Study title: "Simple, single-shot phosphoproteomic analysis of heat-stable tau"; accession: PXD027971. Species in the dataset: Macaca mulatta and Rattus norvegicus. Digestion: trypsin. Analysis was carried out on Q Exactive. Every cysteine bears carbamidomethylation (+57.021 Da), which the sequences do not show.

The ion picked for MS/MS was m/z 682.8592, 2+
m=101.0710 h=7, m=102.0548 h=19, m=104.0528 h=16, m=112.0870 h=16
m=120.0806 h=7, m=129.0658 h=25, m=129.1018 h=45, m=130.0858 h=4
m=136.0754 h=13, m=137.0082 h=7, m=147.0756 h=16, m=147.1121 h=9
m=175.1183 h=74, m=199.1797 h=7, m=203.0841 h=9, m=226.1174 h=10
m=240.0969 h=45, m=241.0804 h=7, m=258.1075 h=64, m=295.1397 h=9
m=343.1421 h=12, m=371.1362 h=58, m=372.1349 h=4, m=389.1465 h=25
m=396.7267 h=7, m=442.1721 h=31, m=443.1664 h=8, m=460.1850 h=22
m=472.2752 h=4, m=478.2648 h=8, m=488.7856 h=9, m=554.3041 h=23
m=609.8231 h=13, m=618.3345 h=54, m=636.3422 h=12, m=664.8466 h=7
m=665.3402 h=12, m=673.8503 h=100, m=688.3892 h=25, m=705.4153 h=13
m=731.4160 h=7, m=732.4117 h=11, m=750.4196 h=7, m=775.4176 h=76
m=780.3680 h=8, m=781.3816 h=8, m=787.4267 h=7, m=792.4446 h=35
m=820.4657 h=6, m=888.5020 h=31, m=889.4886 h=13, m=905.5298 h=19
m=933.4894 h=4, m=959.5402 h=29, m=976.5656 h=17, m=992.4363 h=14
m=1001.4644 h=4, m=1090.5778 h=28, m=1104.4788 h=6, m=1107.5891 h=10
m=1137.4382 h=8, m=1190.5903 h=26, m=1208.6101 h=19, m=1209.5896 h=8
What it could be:
* EQMAISGGFIRR [99%]
Formula: C58H97N19O17S
Calculated monoisotopic mass: 1363.7031 Da
Error: +0.6 ppm
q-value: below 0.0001
Neutral mass: 1363.704 Da
Fragment ions:
immonium Q 101.0710
a1 102.0548
immonium M 104.0528
immonium R-NH3 112.0870
immonium F 120.0806
y1 175.1183
int(MA) 203.0841
b2-H2O 240.0969
b2-NH3 241.0804
b2 258.1075
b3-H2O 371.1362
b3 389.1465
y7²⁺ 396.7267
b4-H2O 442.1721
b4 460.1850
y9²⁺ 488.7856
y10²⁺ 554.3041
y11-NH3²⁺ 609.8231
y11²⁺ 618.3345
precursor-H2O²⁺ 673.8503
y6-NH3 688.3892
y6 705.4153
y7-NH3 775.4176
y7 792.4446
y8-NH3 888.5020
y8 905.5298
y9-NH3 959.5402
y9 976.5656
y10-NH3 1090.5778
b11 1190.5903